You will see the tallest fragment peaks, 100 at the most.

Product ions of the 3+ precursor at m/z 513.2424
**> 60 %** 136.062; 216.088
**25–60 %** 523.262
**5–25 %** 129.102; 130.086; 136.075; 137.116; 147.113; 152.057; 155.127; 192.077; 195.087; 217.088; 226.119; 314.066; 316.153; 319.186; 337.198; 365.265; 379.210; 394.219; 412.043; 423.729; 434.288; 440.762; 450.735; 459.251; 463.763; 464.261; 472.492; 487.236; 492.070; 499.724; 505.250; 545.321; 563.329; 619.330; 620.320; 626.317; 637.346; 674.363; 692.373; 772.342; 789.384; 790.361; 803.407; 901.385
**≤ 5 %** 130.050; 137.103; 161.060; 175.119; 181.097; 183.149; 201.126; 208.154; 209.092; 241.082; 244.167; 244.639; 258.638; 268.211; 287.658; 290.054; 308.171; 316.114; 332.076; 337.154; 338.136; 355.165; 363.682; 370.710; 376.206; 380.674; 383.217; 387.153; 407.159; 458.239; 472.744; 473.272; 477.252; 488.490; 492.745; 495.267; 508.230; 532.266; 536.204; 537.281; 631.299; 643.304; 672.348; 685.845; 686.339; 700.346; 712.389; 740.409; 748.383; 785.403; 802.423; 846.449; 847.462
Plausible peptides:
1. K(+8)AEGEPQEES(ph)PLK(+8) (0.99)
Modified residues: a heavy SILAC label on K1, phosphorylation on S10 and a heavy SILAC label on K13
Chemical formula: C49[13C]12H101N12[15N]4O27P
Mass error: +0.7 ppm
Bond coverage: 10 of 12
Protein match: Bcl-2-associated transcription factor 1 (BCLAF1, Q9NYF8)
Position in protein: 168-180
Species: Homo sapiens
Measured neutral mass: 1536.705 Da
Residues whose order the peaks leave open: K1-A2
Fragment assignments: b5+ 523.262 | y3+ 365.265 | y1-H2O+ 137.116 | y6-H3PO4+ 692.373 | y1+ 155.127 | b5-H2O+ 505.250 | y7-NH3+ 901.385 | y6+ 790.361 | b4+ 394.219 | y6-H2O+ 772.342 | y5-H3PO4+ 563.329 | y8-H3PO4++ 459.251 | b6+ 620.320 | b3+ 337.198 | y4-H3PO4+ 434.288 | b3-H2O+ 319.186 | y8-NH3++ 499.724 | y8++ 508.230 | y5-H2O+ 643.304 | internal EGE 316.114 | a5+ 495.267 | internal EPQ 355.165 | b7+ 748.383 | b2+ 208.154 | y4+ 532.266 | b4-H2O+ 376.206 | y2+ 268.211 | internal QEE 387.153 | internal EPQ-H2O 337.154

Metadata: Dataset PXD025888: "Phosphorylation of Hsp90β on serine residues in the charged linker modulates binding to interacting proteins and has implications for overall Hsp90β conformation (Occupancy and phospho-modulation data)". Sample species: Homo sapiens. The instrument used was Orbitrap Fusion.